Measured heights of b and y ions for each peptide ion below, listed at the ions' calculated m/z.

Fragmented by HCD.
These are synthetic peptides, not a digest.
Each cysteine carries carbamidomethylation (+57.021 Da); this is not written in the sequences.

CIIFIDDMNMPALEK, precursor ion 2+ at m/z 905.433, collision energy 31
(147.113,0.07) = y1
(274.122,1.00) = b2
(276.155,0.07) = y2
(387.206,0.57) = b3
(389.239,0.06) = y3
(460.277,0.02) = y4
(534.274,0.21) = b4
(557.329,0.70) = y5
(647.359,0.02) = b5
(688.370,0.12) = y6
(762.385,0.02) = b6
(802.413,0.12) = y7
(933.453,0.11) = y8
(1048.480,0.15) = y9
(1122.496,0.01) = b9
(1163.507,0.61) = y10
(1276.591,0.39) = y11
(1423.660,0.47) = y12
(1536.744,0.23) = y13

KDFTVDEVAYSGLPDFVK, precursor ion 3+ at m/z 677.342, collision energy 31
(147.113,0.12) = y1
(244.129,0.03) = b2
(246.181,0.03) = y2
(303.168,0.06) = y5++
(393.250,0.06) = y3
(418.195,0.03) = b7++
(591.314,0.13) = b5
(605.329,1.00) = y5
(706.341,0.14) = b6
(718.413,0.13) = y6
(775.435,0.73) = y7
(835.383,0.66) = b7
(862.467,0.79) = y8
(934.452,0.48) = b8
(1005.489,0.64) = b9
(1025.530,0.44) = y9
(1096.567,0.18) = y10
(1312.606,0.04) = b12

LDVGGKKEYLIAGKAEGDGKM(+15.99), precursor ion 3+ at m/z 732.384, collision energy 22
(166.053,1.00) = y1
(229.118,0.12) = b2
(351.170,0.59) = y3
(426.200,0.12) = y8++
(490.229,0.16) = y10++
(523.218,0.22) = y5
(552.308,0.16) = b10++
(608.850,0.41) = b11++
(644.369,0.31) = b12++
(652.261,0.12) = y6
(684.845,0.12) = y13++
(723.298,0.47) = y7
(736.927,0.66) = b14++
(772.446,0.34) = b15++
(813.414,0.22) = y15++
(836.967,0.41) = b16++
(865.478,0.09) = b17++
(908.414,0.25) = y9
(922.991,0.91) = b18++
(934.483,0.31) = y18++
(951.502,0.12) = b19++
(979.451,0.22) = y10
(984.017,0.12) = y19++
(1015.549,1.00) = b20++
(1092.535,0.12) = y11

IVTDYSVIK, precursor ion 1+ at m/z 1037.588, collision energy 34
(147.113,0.31) = y1
(213.160,0.87) = b2
(260.197,0.58) = y2
(314.207,0.26) = b3
(359.265,0.43) = y3
(429.234,0.85) = b4
(446.297,1.00) = y4
(592.298,0.45) = b5
(609.361,1.00) = y5
(679.330,0.80) = b6
(724.388,0.30) = y6
(778.398,0.30) = b7
(825.435,0.46) = y7
(891.482,0.10) = b8
(924.504,0.10) = y8

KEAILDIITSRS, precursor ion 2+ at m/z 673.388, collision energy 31
(258.145,0.16) = b2
(262.151,0.02) = y2
(329.182,0.14) = b3
(349.183,0.04) = y3
(442.266,0.21) = b4
(450.231,0.18) = y4
(555.350,0.14) = b5
(563.315,0.25) = y5
(620.867,0.07) = b11++
(670.377,0.13) = b6
(676.399,0.46) = y6
(783.461,0.07) = b7
(791.426,0.68) = y7
(896.545,0.05) = b8
(904.510,1.00) = y8
(1017.594,0.36) = y9
(1088.631,0.80) = y10
(1217.674,0.52) = y11